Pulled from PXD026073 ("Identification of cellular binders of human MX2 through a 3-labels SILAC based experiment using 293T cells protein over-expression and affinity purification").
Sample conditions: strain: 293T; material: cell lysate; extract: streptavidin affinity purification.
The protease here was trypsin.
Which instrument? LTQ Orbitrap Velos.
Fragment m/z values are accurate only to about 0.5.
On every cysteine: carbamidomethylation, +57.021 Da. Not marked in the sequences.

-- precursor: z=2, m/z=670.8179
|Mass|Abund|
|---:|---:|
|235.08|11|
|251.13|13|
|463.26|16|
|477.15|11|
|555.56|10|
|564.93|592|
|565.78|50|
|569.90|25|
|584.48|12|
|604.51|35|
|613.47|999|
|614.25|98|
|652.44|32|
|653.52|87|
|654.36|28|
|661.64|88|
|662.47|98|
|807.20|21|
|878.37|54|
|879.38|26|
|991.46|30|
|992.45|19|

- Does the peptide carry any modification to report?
  Yes, this peptide has a heavy SILAC label on R11.

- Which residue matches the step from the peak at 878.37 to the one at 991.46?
  The residue mass of leucine or isoleucine (L/I) is 113.08, which matches the gap of 113.09.

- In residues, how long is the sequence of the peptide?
  Residues: 11.

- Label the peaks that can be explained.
  477.15 y(3), 807.20 y(6), 878.37 y(7), 991.46 y(8), 564.93 y(9)++, 613.47 y(10)++, 463.26 b(4), 604.51 y(10)-H2O++, 569.90 b(10)-H2O++, 661.64 precursor-H2O++, 879.38 y(7) isotope, 992.45 y(8) isotope

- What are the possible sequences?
  1. DPHLACVAYER[+10.0083] [99%]